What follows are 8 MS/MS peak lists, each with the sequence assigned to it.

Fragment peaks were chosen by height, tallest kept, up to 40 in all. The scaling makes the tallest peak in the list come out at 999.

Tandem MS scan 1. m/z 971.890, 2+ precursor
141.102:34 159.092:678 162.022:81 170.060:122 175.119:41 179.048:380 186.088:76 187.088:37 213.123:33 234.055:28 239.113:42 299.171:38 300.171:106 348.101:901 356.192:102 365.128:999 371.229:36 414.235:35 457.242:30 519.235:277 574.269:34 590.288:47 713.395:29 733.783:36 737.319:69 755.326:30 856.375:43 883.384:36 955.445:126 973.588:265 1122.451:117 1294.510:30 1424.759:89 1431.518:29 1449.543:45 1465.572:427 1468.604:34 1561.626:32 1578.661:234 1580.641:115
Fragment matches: y1 +C(cam) (179.048), y2 +W (365.128), b3 +KLE (371.229), b9 (1122.451), b13 (1465.572), b14 +I (1578.661), b14-NH3 (1561.626), internal-IW (300.171), immonium W (159.092)
Peptide: KLESTNC(cam)C(cam)EGNGDIWC(cam)
Match probability: 0.90
Backbone bonds with an ion: 5 of 15; Protein match: Cysteine and glycine-rich protein (muscle Lim 1.2, I2G9D7); Protein positions: 44-59; Peptide ends: one end was not made by the enzyme; Order not shown by the fragments: K1-E3, S4-E9, G10-D13

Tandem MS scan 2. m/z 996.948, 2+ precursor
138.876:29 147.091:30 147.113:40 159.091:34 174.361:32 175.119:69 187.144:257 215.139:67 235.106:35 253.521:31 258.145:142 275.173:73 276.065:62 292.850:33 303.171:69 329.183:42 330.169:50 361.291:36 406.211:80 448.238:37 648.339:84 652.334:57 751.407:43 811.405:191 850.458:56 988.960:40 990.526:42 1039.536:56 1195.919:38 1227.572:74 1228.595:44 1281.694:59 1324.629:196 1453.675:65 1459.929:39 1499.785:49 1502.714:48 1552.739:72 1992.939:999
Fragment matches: y1 +K (147.113), y2 +Q (275.173), y3 +M (406.211), y5 +EL (648.339), y6 +Y (811.405), y9 +TEW (1227.572), y11 +FQ (1502.714), b2 +TL (215.139), b3 +D (330.169), y2-NH3 (258.145), a2 (187.144), immonium W (159.091)
Peptide: TLDC(cam)FQTEWYELMQK via the M+1 peak
Match probability: 0.99
Backbone bonds with an ion: 9 of 14; Protein match: Sperm-associated antigen 16 protein (NEMVEDRAFT_v1g192584, A7SR29); Protein positions: 92-106; Order not shown by the fragments: T1-L2, F5-Q6, T7-W9, E11-L12

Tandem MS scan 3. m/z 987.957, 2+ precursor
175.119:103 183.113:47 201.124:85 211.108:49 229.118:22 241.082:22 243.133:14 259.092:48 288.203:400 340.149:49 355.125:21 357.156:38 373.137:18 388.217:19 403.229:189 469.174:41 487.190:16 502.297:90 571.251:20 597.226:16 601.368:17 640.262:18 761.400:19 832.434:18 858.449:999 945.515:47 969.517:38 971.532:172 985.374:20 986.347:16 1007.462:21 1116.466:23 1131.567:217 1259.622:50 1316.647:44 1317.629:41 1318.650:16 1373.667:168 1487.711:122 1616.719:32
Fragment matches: y1 +R (175.119), y2 +I (288.203), y3 +D (403.229), y4 +V (502.297), y5 +V (601.368), y6 +C(cam) (761.400), y7 +P (858.449), y8 +L (971.532), y9 +C(cam) (1131.567), y10 +Q (1259.622), y11 +G (1316.647), y12 +G (1373.667), y13 +N (1487.711), b2 +EV (229.118), b10 (1116.466), b2-H2O (211.108), b3-H2O (340.149), b6-H2O (640.262), b9-H2O (985.374), b9-NH3 (986.347), a2 (201.124), internal-EE-H2O (241.082), internal-EE (259.092), internal-EEN-H2O (355.125), internal-EEN (373.137), internal-PC(cam)VVD (571.251)
Peptide: EVEENGGQC(cam)LPC(cam)VVDIR via the M+1 peak
Match probability: 0.99
Backbone bonds with an ion: 14 of 16; Protein match: Hydroxysteroid dehydrogenase-like protein 2 (NEMVEDRAFT_v1g184356, A7S138); Protein positions: 59-75; Order not shown by the fragments: E1-V2

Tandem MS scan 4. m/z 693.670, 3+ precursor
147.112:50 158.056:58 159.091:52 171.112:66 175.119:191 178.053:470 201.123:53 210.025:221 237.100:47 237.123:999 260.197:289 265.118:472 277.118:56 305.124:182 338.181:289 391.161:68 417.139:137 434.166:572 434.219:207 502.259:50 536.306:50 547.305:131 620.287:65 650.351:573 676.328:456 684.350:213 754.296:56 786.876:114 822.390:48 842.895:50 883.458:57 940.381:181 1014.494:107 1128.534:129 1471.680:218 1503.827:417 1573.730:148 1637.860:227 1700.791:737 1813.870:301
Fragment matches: y1 +R (175.119), y3 +C(cam)V (434.219), y4 +L (547.305), y5 +H (684.350), y8 +GC(cam)L (1014.494), y9 +N (1128.534), y12 +SQQ (1471.680), y13 2+ +T (786.876), y15 +GA (1700.791), y16 +I (1813.870), b2 +TY (265.118), b8 (822.390), y10-NH3 2+ (620.287), b7-H2O (676.328), a2 (237.123), internal-IG (171.112)
Peptide: TYIGATSQQNGC(cam)LHLC(cam)VR via the M+1 peak
Match probability: 0.99
Backbone bonds with an ion: 11 of 17; Protein match: Uncharacterized protein (NEMVEDRAFT_v1g248025, A7SXZ3); Protein positions: 245-262; Order not shown by the fragments: T1-Y2, G4-A5, S7-Q8, G11-L13, C16-V17

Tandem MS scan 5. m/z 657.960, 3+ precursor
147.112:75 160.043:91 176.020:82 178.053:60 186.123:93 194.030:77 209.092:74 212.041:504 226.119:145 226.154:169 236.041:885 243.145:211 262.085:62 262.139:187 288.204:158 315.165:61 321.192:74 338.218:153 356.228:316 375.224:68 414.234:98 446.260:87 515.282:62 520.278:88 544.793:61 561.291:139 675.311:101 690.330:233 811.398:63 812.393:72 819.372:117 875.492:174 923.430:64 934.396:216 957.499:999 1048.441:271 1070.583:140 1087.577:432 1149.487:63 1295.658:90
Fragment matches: y1 +K (147.112), y2 +D (262.139), y3 +I (375.224), y4 +A (446.260), y5 +D (561.291), y6 +E (690.330), y7 +E (819.372), y8 +D (934.396), y9 +N (1048.441), y10 +T (1149.487), b2 +GK (186.123), b3 +E (315.165), b4 +V (414.234), b5 +T (515.282), b6 +C(cam) (675.311), b8 +FT (923.430)
Peptide: GKEVTC(cam)FTNDEEDAIDK via the M+1 peak
Match probability: 0.99
Backbone bonds with an ion: 15 of 16; Protein match: DJ-1/PfpI domain-containing protein (NEMVEDRAFT_v1g231045, A7SWG9); Protein positions: 147-163; Order not shown by the fragments: G1-K2

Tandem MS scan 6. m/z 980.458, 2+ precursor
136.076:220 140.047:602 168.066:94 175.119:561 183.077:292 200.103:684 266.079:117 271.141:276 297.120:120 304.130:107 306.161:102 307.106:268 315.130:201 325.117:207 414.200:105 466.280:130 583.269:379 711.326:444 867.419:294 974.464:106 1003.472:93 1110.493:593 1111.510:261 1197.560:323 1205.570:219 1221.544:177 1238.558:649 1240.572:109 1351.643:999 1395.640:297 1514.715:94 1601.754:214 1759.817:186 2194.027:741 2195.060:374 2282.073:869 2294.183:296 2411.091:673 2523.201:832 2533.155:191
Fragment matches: y1 +R (175.119), y2 +M (306.161), y4 +NY (583.269), y5 +Q (711.326), y7 +GV (867.419), y9 +EN (1110.493), y10 +Q (1238.558), y11 +L (1351.643), y12 +Y (1514.715), y13 +S (1601.754), y15 +AS (1759.817), b2 +AQ (200.103), b3 +A (271.141), y10-NH3 (1221.544), b2-NH3 (183.077), immonium Y (136.076)
Peptide: AQASSYLQENGVQNYMR via the M+1 peak
Match probability: 0.99
Backbone bonds with an ion: 12 of 16; Protein match: Cullin-5 (NEMVEDRAFT_v1g244232, A7SC24); Protein positions: 217-233; Order not shown by the fragments: A1-Q2, E9-N10, G11-V12, N14-Y15

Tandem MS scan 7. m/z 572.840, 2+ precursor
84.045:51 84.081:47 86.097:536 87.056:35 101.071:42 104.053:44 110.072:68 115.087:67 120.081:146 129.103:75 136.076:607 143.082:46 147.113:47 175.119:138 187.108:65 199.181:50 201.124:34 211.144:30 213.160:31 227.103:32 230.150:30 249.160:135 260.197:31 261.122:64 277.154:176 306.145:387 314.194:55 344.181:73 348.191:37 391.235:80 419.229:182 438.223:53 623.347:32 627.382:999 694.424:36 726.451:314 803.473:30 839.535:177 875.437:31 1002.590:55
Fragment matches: y1 +R (175.119), y5 (627.382), y5 2+ (314.194), y6 +V (726.451), y7 +L (839.535), y8 +Y (1002.590), b2 +AA (143.082), b3 +Y (306.145), b4 +L (419.229), a2 (115.087), a4 (391.235), internal-PL (211.144), internal-LV (213.160), internal-YL-CO (249.160), internal-YL (277.154), internal-AYL (348.191), immonium E-H2O (84.045), immonium L/I (86.097), immonium Y (136.076)
Peptide: AAYLVPLLER
Match probability: 0.99
Backbone bonds with an ion: 5 of 9; Protein match: RNA helicase (NEMVEDRAFT_v1g167719, A7S8H2); Protein positions: 99-108; Peptide ends: one end was not made by the enzyme; Order not shown by the fragments: P6-E9

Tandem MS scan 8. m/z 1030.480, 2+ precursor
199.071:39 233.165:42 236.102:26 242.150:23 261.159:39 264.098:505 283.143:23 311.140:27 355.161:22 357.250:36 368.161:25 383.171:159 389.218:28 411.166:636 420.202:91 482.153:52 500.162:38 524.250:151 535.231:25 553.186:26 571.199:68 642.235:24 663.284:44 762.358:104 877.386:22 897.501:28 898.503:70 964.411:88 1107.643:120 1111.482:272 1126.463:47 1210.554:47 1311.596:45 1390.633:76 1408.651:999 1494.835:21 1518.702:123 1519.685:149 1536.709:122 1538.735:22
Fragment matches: y3 +NMR (420.202), y4 +D (535.231), y5 +Q (663.284), y6 +V (762.358), y7 +D (877.386), y8 +S (964.411), y9 +F (1111.482), y10 +V (1210.554), y11 +T (1311.596), y12 +P (1408.651), y13 +Q (1536.709), b2 +(carb)-GY (264.098), b3 +F (411.166), b4 +I (524.250), y12-H2O (1390.633), y13-H2O (1518.702), y13-NH3 (1519.685), a2 (236.102), a3 (383.171), internal-FI-CO (233.165), internal-IQ (242.150), internal-FI (261.159), internal-YF-CO (283.143), internal-YF (311.140), internal-FIQ (389.218)
Peptide: (carb)-GYFIQPTVFSDVQDNMR
Match probability: 0.90
Backbone bonds with an ion: 13 of 16; Protein match: Aldehyde dehydrogenase domain-containing protein (NEMVEDRAFT_v1g179476, A7RLS5); Protein positions: 401-417; Order not shown by the fragments: G1-Y2, N15-R17

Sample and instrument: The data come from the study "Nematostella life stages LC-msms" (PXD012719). The origin of the sample is Nematostella vectensis. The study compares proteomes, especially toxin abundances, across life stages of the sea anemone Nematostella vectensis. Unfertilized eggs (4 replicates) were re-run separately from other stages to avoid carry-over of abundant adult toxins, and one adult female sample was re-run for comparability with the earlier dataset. The digesting enzyme was trypsin. Measured on Q Exactive. Note that fragments of known charge are reported as if singly charged.